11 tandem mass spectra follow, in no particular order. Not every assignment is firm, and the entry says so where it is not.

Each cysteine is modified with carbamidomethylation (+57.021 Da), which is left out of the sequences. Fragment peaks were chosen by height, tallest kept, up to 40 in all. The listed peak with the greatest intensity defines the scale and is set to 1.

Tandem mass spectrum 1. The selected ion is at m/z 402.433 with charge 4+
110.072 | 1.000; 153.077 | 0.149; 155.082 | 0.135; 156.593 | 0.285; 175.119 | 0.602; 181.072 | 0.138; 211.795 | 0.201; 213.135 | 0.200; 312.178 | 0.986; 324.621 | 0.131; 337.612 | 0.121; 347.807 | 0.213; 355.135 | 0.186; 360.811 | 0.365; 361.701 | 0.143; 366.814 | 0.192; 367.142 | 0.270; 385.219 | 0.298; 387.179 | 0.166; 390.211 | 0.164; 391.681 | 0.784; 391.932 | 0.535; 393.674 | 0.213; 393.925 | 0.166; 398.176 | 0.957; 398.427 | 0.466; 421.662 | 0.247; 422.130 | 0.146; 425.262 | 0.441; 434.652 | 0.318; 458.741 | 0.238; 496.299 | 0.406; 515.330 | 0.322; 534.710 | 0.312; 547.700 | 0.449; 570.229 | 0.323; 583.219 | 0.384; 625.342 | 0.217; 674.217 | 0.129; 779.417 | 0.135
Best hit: [Carbamyl]-HEEHDHGPEALHR
Confidence: 0.99
Modified residues: carbamylation on the N-terminus; Theoretical neutral mass: 1605.7033 Da; Share of listed intensity explained: 51%; Cleavages seen: 9 of 12
Ion assignments:
mz,ion
175.119,y1
312.178,y2
156.593,y2^2
425.262,y3
213.135,y3^2
496.299,y4
625.342,y5
361.701,y6^2
779.417,y7
390.211,y7^2
458.741,y8^2
181.072,b1
153.077,a1
398.176,precursor-NH3^4
155.082,GP internal
110.072,imm(H)
398.427,precursor-NH3^4 isotope

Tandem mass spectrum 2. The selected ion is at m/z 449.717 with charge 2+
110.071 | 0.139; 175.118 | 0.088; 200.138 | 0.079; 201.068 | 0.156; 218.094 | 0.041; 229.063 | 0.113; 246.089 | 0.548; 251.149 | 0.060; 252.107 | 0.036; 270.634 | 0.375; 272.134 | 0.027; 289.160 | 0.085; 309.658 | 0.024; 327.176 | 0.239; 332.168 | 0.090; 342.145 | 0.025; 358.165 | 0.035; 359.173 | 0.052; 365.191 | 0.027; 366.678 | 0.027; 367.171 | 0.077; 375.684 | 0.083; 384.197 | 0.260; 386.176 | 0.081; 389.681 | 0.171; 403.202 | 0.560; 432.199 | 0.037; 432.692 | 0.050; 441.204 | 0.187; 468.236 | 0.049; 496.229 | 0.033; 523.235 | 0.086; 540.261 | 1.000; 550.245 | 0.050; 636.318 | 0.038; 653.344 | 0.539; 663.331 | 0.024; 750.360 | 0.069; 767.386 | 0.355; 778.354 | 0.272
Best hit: MNLHNNR
Confidence: 0.99
Modified residues: none; Theoretical neutral mass: 897.4239 Da; Share of listed intensity explained: 83%; Cleavages seen: 6 of 6
Ion assignments:
mz,ion
175.118,y1
289.160,y2
403.202,y3
540.261,y4
270.634,y4^2
653.344,y5
327.176,y5^2
767.386,y6
384.197,y6^2
246.089,b2
359.173,b3
496.229,b4
272.134,y2-NH3
386.176,y3-NH3
523.235,y4-NH3
636.318,y5-NH3
750.360,y6-NH3
375.684,y6-NH3^2
229.063,b2-NH3
342.145,b3-NH3
218.094,a2
468.236,a4
441.204,precursor-NH3^2
251.149,LH internal
252.107,HN internal
365.191,NLH internal
110.071,imm(H)

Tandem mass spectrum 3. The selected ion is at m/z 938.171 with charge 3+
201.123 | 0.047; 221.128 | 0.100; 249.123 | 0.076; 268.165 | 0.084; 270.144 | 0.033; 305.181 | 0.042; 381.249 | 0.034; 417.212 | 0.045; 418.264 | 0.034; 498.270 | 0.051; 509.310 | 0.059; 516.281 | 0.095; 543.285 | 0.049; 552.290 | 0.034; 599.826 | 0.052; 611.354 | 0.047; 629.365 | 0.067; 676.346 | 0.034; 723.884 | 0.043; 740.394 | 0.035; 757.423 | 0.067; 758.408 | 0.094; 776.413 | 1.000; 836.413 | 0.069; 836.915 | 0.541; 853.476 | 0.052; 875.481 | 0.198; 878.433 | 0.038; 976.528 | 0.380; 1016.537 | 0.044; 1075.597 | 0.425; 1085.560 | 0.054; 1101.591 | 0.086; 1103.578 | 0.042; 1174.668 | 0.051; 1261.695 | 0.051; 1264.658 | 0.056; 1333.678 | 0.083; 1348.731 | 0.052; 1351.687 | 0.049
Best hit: TFPAVLQSSGLYSLSSVVTVPSSSLGTK
Confidence: 0.99
Modified residues: none; Theoretical neutral mass: 2811.4906 Da; Share of listed intensity explained: 76%; Cleavages seen: 17 of 27
Ion assignments:
mz,ion
305.181,y3
418.264,y4
776.413,y8
875.481,y9
976.528,y10
1075.597,y11
1174.668,y12
1261.695,y13
1348.731,y14
249.123,b2
417.212,b4
516.281,b5
629.365,b6
757.423,b7
1101.591,b11
1264.658,b12
1351.687,b13
201.123,y4-NH3^2
758.408,y8-H2O
498.270,b5-H2O
611.354,b6-H2O
740.394,b7-NH3
1333.678,b13-H2O
221.128,a2
268.165,PAV internal
381.249,PAVL internal
509.310,PAVLQ internal

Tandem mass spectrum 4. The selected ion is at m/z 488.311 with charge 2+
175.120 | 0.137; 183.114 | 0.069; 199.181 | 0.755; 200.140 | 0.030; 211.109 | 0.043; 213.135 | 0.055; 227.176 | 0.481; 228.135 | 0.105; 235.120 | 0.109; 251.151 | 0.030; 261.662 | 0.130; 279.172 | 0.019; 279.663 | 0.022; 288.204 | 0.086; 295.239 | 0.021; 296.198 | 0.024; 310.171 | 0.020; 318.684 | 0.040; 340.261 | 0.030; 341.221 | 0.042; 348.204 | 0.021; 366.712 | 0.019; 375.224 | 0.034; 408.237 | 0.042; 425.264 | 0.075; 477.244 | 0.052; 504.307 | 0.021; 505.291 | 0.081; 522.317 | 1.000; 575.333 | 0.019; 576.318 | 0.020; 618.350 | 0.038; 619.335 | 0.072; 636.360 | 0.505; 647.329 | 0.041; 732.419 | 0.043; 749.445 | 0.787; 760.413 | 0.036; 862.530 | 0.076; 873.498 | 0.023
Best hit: LLLNPHLR
Confidence: 0.99
Modified residues: none; Theoretical neutral mass: 974.6025 Da; Share of listed intensity explained: 91%; Cleavages seen: 7 of 7
Ion assignments:
mz,ion
175.120,y1
288.204,y2
425.264,y3
522.317,y4
261.662,y4^2
636.360,y5
318.684,y5^2
749.445,y6
375.224,y6^2
862.530,y7
227.176,b2
340.261,b3
408.237,y3-NH3
504.307,y4-H2O
505.291,y4-NH3
619.335,y5-NH3
310.171,y5-NH3^2
732.419,y6-NH3
366.712,y6-NH3^2
199.181,a2
200.140,LN-CO internal
228.135,LN internal
235.120,PH internal
251.151,HL internal
341.221,LLN internal
348.204,PHL internal

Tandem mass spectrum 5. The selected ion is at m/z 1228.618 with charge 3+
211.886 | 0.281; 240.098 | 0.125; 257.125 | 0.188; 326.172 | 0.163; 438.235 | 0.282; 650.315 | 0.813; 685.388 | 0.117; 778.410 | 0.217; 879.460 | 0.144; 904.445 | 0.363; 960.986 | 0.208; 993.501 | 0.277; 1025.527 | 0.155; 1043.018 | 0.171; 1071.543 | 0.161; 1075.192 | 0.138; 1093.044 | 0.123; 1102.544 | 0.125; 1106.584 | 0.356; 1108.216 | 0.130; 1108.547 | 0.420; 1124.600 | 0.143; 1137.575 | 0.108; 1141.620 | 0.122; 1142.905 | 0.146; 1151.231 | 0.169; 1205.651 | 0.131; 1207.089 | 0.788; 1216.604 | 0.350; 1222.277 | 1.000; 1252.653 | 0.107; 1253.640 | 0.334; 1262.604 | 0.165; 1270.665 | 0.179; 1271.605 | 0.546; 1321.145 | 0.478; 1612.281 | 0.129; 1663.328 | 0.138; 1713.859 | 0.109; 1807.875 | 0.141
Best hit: [Carbamyl]-TEAKITEVKVEPMTYLGSSQNEVLNTKPDYQK
Confidence: 0.75
Competing matches: TEAK[Carbamyl]ITEVKVEPMTYLGSSQNEVLNTKPDYQK, probability 0.10; TEAKITEVK[Carbamyl]VEPMTYLGSSQNEVLNTKPDYQK, probability 0.05
Ion assignments (best match):
mz,ion
438.235,y3
650.315,y5
778.410,y6
879.460,y7
993.501,y8
1106.584,y9
1205.651,y10
1807.875,y16
904.445,y16^2
960.986,y17^2
1093.044,y19^2
1207.089,y21^2
1271.605,y22^2
1321.145,y23^2
1262.604,y22-H2O^2
326.172,VEP internal

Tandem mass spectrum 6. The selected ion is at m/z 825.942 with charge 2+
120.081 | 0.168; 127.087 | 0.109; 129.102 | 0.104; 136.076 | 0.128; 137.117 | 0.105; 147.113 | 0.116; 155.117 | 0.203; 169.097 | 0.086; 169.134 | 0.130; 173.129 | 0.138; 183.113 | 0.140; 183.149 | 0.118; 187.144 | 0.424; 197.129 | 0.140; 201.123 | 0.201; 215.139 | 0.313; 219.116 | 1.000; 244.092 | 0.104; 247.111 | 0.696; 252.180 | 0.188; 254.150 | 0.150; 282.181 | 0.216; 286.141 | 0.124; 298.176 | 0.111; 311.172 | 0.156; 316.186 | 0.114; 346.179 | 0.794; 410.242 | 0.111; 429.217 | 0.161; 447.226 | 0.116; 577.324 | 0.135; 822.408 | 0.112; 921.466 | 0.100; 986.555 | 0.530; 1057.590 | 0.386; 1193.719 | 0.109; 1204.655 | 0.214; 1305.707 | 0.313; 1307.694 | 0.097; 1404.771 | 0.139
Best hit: M[Oxidation]VVTFAPVNVTTEVK
Confidence: 0.99
Modified residues: oxidation on M1; Theoretical neutral mass: 1649.8698 Da; Share of listed intensity explained: 70%; Cleavages seen: 7 of 14
Ion assignments:
mz,ion
147.113,y1
577.324,y5
986.555,y9
1057.590,y10
1204.655,y11
1305.707,y12
1404.771,y13
247.111,b2
346.179,b3
447.226,b4
129.102,y1-H2O
183.113,b2-CH4SO
282.181,b3-CH4SO
429.217,b4-H2O
219.116,a2
169.097,AP internal
169.134,PV-CO internal
173.129,VT-CO internal
197.129,PV internal
201.123,VT internal
311.172,PVN internal
410.242,PVNV internal
120.081,imm(F)

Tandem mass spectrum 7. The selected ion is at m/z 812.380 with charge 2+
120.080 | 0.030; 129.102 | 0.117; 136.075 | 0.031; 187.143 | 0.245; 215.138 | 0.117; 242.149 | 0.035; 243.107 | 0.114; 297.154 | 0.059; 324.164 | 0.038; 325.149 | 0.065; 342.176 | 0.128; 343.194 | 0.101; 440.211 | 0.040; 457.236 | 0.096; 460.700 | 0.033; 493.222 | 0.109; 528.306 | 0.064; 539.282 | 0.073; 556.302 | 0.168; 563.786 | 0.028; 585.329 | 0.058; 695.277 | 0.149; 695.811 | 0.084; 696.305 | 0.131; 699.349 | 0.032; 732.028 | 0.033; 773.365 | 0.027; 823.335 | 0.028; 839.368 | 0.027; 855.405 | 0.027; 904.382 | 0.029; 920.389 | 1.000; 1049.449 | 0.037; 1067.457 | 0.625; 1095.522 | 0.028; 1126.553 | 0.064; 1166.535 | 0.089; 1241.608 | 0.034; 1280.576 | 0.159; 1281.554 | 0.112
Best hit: TIQNVFPQSDGDSSK as its M+1 isotope
Confidence: 0.90
Modified residues: none; Theoretical neutral mass: 1621.7584 Da; Share of listed intensity explained: 83%; Cleavages seen: 8 of 14
Ion assignments:
mz,ion
493.222,y5
695.277,y7
823.335,y8
920.389,y9
460.700,y9^2
1067.457,y10
1166.535,y11
1280.576,y12
215.138,b2
343.194,b3
457.236,b4
556.302,b5
129.102,y1-H2O
1049.449,y10-H2O
695.811,y13-H2O^2
696.305,y13-NH3^2
440.211,b4-NH3
539.282,b5-NH3
187.143,a2
242.149,IQ internal
243.107,QN internal
342.176,QNV internal
120.080,imm(F)

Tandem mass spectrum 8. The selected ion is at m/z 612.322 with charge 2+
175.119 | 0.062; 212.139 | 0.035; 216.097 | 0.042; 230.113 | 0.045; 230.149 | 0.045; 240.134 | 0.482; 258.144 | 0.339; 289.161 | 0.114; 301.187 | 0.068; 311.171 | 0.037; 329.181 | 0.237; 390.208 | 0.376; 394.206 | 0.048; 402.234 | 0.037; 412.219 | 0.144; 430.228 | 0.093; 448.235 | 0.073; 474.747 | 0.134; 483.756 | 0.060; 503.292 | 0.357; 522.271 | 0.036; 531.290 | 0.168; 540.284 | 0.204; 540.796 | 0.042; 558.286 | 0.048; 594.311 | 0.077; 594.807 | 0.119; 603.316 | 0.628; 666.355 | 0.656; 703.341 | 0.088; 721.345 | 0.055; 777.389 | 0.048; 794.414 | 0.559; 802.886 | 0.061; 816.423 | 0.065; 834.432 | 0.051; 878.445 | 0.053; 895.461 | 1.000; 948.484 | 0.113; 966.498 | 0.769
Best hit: GSIATQYLTNR
Confidence: 0.99
Modified residues: none; Theoretical neutral mass: 1222.6306 Da; Share of listed intensity explained: 91%; Cleavages seen: 8 of 10
Ion assignments:
mz,ion
175.119,y1
289.161,y2
390.208,y3
503.292,y4
666.355,y5
794.414,y6
895.461,y7
448.235,y7^2
966.498,y8
483.756,y8^2
258.144,b3
329.181,b4
430.228,b5
558.286,b6
721.345,b7
834.432,b8
777.389,y6-NH3
948.484,y8-H2O
474.747,y8-H2O^2
531.290,y9-H2O^2
240.134,b3-H2O
311.171,b4-H2O
412.219,b5-H2O
703.341,b7-H2O
816.423,b8-H2O
230.149,a3
301.187,a4
402.234,a5
603.316,precursor-H2O^2
216.097,TN internal
230.113,TQ internal

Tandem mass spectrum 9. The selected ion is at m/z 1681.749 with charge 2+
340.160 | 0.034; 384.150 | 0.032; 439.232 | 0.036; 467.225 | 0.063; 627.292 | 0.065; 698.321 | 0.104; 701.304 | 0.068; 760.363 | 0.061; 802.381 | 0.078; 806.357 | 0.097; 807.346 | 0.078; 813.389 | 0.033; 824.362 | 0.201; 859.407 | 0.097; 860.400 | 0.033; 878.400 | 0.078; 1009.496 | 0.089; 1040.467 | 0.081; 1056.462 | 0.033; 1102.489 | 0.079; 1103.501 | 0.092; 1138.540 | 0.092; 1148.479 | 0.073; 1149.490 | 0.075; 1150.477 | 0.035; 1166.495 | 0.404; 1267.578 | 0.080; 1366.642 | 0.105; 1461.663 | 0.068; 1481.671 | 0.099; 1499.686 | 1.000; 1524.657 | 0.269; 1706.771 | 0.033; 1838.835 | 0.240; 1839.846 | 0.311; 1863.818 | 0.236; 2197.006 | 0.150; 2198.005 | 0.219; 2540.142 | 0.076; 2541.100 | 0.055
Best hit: LYQSAGGM[Oxidation]PGGMPGGFPGGGAPPSGGASSGPTIEEVD
Confidence: 0.60
Competing matches: anything else, probability 0.40
Ion assignments:
mz,ion
802.381,y7
859.407,y8
1499.686,y16
1838.835,y21
2197.006,y25
824.362,b8
1166.495,b12
1524.657,b16
1863.818,b21
1481.671,y16-H2O
760.363,b8-CH4SO
806.357,b8-H2O
1148.479,b12-H2O
340.160,PGGGA internal
467.225,PPSGGA internal
1149.490,b12-H2O isotope
1839.846,y21 isotope
2198.005,y25 isotope

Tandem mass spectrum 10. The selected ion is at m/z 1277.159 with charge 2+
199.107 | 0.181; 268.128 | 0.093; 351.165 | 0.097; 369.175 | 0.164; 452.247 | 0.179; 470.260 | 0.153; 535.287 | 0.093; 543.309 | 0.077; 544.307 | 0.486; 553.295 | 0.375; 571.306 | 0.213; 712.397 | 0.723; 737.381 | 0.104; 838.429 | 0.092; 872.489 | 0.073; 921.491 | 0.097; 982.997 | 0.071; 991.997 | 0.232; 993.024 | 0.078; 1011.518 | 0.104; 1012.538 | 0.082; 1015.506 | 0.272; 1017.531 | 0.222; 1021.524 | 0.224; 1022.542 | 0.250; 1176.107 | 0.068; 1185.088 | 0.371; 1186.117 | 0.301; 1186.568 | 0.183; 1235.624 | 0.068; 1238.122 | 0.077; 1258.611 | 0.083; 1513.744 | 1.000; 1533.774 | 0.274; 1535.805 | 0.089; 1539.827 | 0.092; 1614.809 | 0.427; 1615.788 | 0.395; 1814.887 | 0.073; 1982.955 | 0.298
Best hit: LAPTSTPASITPASATASSEPAPASAAK
Confidence: 0.90
Modified residues: none; Theoretical neutral mass: 2552.2970 Da; Share of listed intensity explained: 62%; Cleavages seen: 10 of 27
Ion assignments:
mz,ion
544.307,y6
712.397,y8
1015.506,y11
1258.611,y14
1513.744,y17
1614.809,y18
1814.887,y20
991.997,y22^2
1185.088,y26^2
470.260,b5
571.306,b6
982.997,y22-H2O^2
452.247,b5-H2O
553.295,b6-H2O
921.491,b10-H2O
1022.542,b11-H2O
543.309,a6
199.107,PT internal

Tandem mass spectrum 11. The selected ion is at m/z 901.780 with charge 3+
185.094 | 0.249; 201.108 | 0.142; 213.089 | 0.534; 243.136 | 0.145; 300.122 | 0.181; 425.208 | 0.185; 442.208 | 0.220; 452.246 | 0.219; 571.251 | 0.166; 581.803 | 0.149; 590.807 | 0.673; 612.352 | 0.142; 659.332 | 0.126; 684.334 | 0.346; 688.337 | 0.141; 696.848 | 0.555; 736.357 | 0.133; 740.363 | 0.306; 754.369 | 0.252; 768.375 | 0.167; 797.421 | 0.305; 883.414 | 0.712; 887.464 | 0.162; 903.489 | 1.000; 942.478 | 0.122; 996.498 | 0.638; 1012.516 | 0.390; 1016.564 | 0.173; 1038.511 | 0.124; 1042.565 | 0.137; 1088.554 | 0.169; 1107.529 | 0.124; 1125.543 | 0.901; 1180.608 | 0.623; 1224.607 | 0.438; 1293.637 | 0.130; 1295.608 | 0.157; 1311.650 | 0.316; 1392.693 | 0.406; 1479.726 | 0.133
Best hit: DPPTETLELEVSPDPASQILEHTQG
Confidence: 0.99
Modified residues: none; Theoretical neutral mass: 2702.2923 Da; Share of listed intensity explained: 77%; Cleavages seen: 13 of 24
Ion assignments:
mz,ion
442.208,y4
571.251,y5
684.334,y6
797.421,y7
1012.516,y9
1180.608,y11
590.807,y11^2
1392.693,y13
696.848,y13^2
1479.726,y14
740.363,y14^2
213.089,b2
754.369,b7
883.414,b8
996.498,b9
1125.543,b10
1224.607,b11
1311.650,b12
581.803,y11-H2O^2
688.337,y13-NH3^2
736.357,b7-H2O
1107.529,b10-H2O
1293.637,b12-H2O
185.094,a2
243.136,LE internal
300.122,SPD internal
425.208,PPTE internal

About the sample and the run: Source organism: Homo sapiens. Fragmentation = HCD.